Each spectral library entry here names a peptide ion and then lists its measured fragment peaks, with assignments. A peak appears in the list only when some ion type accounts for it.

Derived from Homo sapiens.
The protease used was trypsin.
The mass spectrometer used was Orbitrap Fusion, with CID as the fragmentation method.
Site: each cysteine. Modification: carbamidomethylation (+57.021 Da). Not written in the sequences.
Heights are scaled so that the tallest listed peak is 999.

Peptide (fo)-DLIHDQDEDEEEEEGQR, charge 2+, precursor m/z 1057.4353
489.245 106 y4
622.287 93 b5
747.335 118 y6
863.833 152 y14-H2O++
865.375 210 b7
872.839 999 y14++
929.384 229 y15++
985.924 526 y16++
987.414 141 y8-H2O
1005.423 435 y8
1048.431 248 precursor-H2O++
1109.449 315 b9
1249.494 294 y10
1364.516 321 y11
1475.550 210 y12-NH3
1492.579 190 y12
1607.609 623 y13
1744.666 153 y14
Confidence: very likely, 85%